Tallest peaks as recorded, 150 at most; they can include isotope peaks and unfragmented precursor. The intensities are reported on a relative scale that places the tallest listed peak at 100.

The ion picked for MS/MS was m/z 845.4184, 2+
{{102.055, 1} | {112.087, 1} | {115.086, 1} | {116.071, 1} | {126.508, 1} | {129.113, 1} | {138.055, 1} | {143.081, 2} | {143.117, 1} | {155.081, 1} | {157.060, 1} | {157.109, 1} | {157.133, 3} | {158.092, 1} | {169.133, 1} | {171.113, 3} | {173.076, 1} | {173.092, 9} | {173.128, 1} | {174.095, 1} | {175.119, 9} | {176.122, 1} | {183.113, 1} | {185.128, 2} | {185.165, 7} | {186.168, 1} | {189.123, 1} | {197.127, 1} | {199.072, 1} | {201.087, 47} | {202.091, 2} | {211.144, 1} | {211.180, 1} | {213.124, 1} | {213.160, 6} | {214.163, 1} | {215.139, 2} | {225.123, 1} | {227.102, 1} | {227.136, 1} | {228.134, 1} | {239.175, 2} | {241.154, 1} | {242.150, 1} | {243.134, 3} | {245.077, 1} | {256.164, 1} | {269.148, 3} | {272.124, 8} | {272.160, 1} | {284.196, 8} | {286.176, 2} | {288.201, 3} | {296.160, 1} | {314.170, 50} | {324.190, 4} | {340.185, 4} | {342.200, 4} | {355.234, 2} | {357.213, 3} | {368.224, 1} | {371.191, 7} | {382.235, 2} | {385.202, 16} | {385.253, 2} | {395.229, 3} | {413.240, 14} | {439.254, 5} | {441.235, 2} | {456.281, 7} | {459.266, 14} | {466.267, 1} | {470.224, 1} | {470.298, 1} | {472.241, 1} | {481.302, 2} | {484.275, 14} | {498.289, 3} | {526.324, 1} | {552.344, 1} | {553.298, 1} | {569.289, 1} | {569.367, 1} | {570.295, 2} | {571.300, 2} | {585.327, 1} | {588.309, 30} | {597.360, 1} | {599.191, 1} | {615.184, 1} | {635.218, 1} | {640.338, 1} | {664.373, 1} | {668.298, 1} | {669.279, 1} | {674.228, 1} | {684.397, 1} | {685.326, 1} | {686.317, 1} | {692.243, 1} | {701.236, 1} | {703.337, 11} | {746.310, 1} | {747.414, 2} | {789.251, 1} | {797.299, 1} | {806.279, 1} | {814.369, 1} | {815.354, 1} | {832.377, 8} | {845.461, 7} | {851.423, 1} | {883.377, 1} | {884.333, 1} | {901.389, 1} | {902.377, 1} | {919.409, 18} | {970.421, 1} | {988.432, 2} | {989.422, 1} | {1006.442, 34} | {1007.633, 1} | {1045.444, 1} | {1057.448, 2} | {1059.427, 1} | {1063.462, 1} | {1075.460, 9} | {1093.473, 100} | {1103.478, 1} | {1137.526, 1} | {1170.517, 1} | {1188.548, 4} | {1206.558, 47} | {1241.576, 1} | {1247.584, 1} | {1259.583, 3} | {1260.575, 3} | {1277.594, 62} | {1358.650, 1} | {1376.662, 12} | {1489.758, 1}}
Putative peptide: AELVAISSSEDEGNLR - very high, 99%
Intensity explained: 84% | Backbone bonds with an ion: 13 of 15 | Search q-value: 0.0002 | Measured neutral mass: 1688.822 Da
Identified fragments:
1093.473,y10
1277.594,y12
314.170,b3
201.087,b2
1206.558,y11
1006.442,y9
588.309,y5
919.409,y8
459.266,y4
484.275,b5
413.240,b4
1376.662,y13
703.337,y6
1075.460,y10-H2O
175.119,y1
173.092,a2
284.196,LVA internal
832.377,y7
185.165,LV-CO internal
456.281,a5
213.160,LV internal
1188.548,y11-H2O
342.200,ELV internal
324.190,ELV-H2O internal
243.134,EL internal
157.133,AI-CO internal
395.229,b4-H2O
1259.583,y12-H2O
171.113,VA internal
288.201,y2
185.128,AI internal
286.176,a3
202.091,b2 iso1
215.139,EL-CO internal
988.432,y9-H2O
570.295,y5-H2O
1489.758,y14
597.360,b6
272.160,AIS internal
466.267,b5-H2O
989.422,y9-NH3
296.160,b3-H2O
143.117,VA-CO internal
814.369,y7-H2O
158.092,y1-NH3
569.367,a6
102.055,immonium E
685.326,y6-H2O
225.123,EL-H2O internal
1358.650,y13-H2O
245.077,ED internal
902.377,y8-NH3
112.087,immonium R-NH3
186.168,LV-CO internal iso1
684.397,b7
815.354,y7-NH3
174.095,a2 iso1
214.163,LV internal iso1
157.109,y1-H2O
176.122,y1 iso1
228.134,NL internal
129.113,immonium R

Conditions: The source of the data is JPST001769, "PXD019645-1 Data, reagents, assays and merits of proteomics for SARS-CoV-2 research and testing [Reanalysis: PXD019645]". Protease: trypsin. The mass spectrometer used for acquisition was Orbitrap Fusion Lumos.